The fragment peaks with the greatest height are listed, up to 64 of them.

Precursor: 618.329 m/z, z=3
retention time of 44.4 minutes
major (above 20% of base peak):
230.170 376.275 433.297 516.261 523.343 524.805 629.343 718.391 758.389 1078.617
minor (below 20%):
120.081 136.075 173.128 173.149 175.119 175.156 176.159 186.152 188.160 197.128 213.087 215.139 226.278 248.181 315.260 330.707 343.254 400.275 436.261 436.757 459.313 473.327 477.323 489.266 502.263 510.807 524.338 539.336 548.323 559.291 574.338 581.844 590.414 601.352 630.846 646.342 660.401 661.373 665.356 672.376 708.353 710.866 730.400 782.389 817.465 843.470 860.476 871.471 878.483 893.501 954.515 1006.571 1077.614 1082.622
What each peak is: y1+ +K(tmt) (376.275), y5+ (782.389), b3+ +(tmt)-DGN (516.261), b4+ +I (629.343), b5+ +E (758.389), b6+ +I (871.471), y2-CH4SO+ (459.313), y3-CH4SO+ (574.338), y4-CH4SO+ (661.373), y5-CH4SO+ (718.391), y6-CH4SO+ (817.465), b7-H2O+ (954.515), a4+ (601.352), cleaved tag (230.170)
Match: (tmt)-DGNIEITVGSDM(ox)K(tmt) (0.99)
Modified residues: a TMT 6/10/11-plex tag on the N-terminus, oxidation on M12 and a TMT 6/10/11-plex tag on K13
Explained intensity: 43%
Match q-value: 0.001
Protein match: Alpha-aminoadipic semialdehyde synthase, mitochondrial (AASS, Q9UDR5)
Location: 502-514
Neutral mass: 1851.965 Da

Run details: Source organism: Homo sapiens. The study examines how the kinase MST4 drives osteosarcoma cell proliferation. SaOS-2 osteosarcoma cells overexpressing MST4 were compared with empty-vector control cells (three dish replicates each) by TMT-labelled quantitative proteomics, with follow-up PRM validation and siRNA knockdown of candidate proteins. Recorded for this sample: strain: SaOS-2; material: osteosarcoma cells; tmt mix: MST4 overexpression and empty vector control, three replicates each. Digestion of the proteins employed trypsin. Fragmentation was carried out by HCD, with Orbitrap Fusion as the instrument.